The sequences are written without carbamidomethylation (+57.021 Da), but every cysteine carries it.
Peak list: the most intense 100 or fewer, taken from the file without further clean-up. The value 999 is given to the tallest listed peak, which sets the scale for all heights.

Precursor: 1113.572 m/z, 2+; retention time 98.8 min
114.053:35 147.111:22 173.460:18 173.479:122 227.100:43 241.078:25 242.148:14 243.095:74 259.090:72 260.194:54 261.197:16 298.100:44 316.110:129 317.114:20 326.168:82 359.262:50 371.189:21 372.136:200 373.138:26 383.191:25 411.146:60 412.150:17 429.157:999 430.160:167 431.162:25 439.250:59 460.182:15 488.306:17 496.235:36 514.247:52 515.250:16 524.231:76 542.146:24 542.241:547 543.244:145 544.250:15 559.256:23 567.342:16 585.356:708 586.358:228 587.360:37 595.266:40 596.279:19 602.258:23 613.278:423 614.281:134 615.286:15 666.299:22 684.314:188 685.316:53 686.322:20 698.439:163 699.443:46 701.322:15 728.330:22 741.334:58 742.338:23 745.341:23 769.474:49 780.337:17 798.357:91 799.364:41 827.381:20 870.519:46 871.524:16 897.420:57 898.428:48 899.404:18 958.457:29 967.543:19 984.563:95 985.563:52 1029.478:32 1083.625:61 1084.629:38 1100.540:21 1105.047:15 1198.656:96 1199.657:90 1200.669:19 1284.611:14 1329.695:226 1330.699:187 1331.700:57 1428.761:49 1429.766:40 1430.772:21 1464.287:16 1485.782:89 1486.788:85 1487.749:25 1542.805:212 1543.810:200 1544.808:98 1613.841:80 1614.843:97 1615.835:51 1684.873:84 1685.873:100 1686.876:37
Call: [+42.0106]-AEEGIAAGGVMDVNTALPEVLK (0.99)
PTMs: acetylation on the N-terminus | Calculated mass: 2225.1249 Da | Share of listed intensity explained: 94% | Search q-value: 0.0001 | From protein: 40S ribosomal protein S12 (ROHU_034659, A0A498L6L1) | Taxon: Labeo rohita
Ion assignments:
b4	429.157
y5	585.356
b5	542.241
b6	613.278
y5 isotope	586.358
y12	1329.695
y15	1542.805
y15 isotope	1543.810
b3	372.136
b7	684.314
y12 isotope	1330.699
b4 isotope	430.160
y6	698.439
b5 isotope	543.244
b6 isotope	614.281
int. EEG	316.110
y17 isotope	1685.873
y15 2nd isotope	1544.808
y16 isotope	1614.843
y11	1198.656
y9	984.563
b9	798.357
y11 isotope	1199.657
y14	1485.782
y14 isotope	1486.788
y17	1684.873
int. PEV	326.168
y16	1613.841
b5-H2O	524.231
b2	243.095
int. EE	259.090
y10	1083.625
b4-H2O	411.146
int. LPEV	439.250
b8	741.334
y12 2nd isotope	1331.700
b10	897.420
y2	260.194
b7 isotope	685.316
y9 isotope	985.563
a5	514.247
y16 2nd isotope	1615.835
y3	359.262
y7	769.474
y13	1428.761
b10 isotope	898.428
y8	870.519
y6 isotope	699.443
int. EEG-H2O	298.100
int. PE	227.100
b9 isotope	799.364
b6-H2O	595.266
y13 isotope	1429.766
y10 isotope	1084.629
y5 2nd isotope	587.360
y17 2nd isotope	1686.876
b1	114.053
b3 isotope	373.138
b4 2nd isotope	431.162
int. EE-H2O	241.078
b8 isotope	742.338
b7-H2O	666.299
y1	147.111
int. EGIA	371.189
y13 2nd isotope	1430.772
b7 2nd isotope	686.322
int. EEG isotope	317.114
y11 2nd isotope	1200.669
y9-NH3	967.543
y4	488.306
b4-H2O isotope	412.150
y8 isotope	871.524
y2 isotope	261.197
a5 isotope	515.250
y5-H2O	567.342
precursor-NH3++	1105.047
int. MDVN	460.182
b6 2nd isotope	615.286
b5 2nd isotope	544.250
int. GIA	242.148

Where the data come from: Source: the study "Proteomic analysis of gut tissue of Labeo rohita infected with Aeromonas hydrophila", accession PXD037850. In terms of species, the sample is from Labeo rohita. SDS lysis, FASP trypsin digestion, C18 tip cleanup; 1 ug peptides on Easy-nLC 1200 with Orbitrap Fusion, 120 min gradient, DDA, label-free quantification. The sample: material: intestine tissue; treatment: vehicle (PBS injection); time: 48 hours post infection. Protease: trypsin. Instrument: Orbitrap Fusion, HCD.